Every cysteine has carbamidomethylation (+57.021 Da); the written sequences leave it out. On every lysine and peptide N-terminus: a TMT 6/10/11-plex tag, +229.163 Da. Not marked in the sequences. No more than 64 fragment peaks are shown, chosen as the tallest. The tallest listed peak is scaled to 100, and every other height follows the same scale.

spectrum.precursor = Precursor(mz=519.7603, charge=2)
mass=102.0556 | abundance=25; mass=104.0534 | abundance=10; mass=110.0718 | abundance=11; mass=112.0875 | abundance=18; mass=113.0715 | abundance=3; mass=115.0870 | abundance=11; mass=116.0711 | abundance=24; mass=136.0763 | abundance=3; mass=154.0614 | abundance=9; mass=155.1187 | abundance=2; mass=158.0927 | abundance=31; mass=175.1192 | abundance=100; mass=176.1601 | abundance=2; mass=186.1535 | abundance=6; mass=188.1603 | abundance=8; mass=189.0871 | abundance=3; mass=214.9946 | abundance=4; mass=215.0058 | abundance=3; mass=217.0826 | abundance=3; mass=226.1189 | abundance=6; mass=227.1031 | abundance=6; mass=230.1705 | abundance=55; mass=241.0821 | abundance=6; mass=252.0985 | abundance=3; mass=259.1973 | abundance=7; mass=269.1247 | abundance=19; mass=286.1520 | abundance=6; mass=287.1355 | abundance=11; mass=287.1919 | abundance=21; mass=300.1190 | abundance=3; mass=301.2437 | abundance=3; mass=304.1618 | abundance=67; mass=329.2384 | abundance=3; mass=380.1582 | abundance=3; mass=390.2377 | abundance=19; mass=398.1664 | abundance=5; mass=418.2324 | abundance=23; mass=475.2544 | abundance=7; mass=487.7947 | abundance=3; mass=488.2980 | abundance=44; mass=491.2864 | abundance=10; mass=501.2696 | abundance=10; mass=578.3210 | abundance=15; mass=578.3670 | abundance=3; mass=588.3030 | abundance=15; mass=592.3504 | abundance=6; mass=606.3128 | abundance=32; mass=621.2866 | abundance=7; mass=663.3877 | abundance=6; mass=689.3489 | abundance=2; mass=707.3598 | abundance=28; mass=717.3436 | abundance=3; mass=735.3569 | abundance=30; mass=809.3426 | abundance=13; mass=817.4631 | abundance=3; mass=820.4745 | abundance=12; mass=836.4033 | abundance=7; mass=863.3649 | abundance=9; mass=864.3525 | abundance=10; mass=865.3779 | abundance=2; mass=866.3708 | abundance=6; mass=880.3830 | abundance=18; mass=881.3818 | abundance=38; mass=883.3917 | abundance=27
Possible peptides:
1. GMTSEER (prob. 0.98)
Modifications: only the fixed ones
Chemical formula: C38[13C]4H72N11[15N]O16S
Monoisotopic mass: 1037.5014 Da
Mass error: +4.4 ppm
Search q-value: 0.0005
Source protein: Periostin (Postn, Q62009)
Organism: Mus musculus
Neutral mass: 1037.506 Da
Order not shown by the fragments: T3-S4
Identified fragments:
immonium E: 102.0556
immonium M: 104.0534
immonium R-NH3: 112.0875
y1-NH3: 158.0927
y1: 175.1192
internal TS: 189.0871
internal SE: 217.0826
intact tag: 230.1705
a1: 259.1973
y2-H2O: 286.1520
y2-NH3: 287.1355
b1: 287.1919
y2: 304.1618
a2: 390.2377
b2: 418.2324
a3: 491.2864
b3-H2O: 501.2696
a4: 578.3210
b4-H2O: 588.3030
b4: 606.3128
y5: 621.2866
a5: 707.3598
b5-H2O: 717.3436
b5: 735.3569

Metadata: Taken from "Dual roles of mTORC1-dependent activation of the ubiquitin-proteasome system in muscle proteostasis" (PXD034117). The biological material was derived from Mus musculus. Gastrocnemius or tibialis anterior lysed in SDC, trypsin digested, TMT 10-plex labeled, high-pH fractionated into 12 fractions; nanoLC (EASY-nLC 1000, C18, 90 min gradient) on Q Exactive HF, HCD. Experimental condition: material: skeletal muscle. The enzyme used for digestion was trypsin. MS/MS acquired on Q Exactive HF.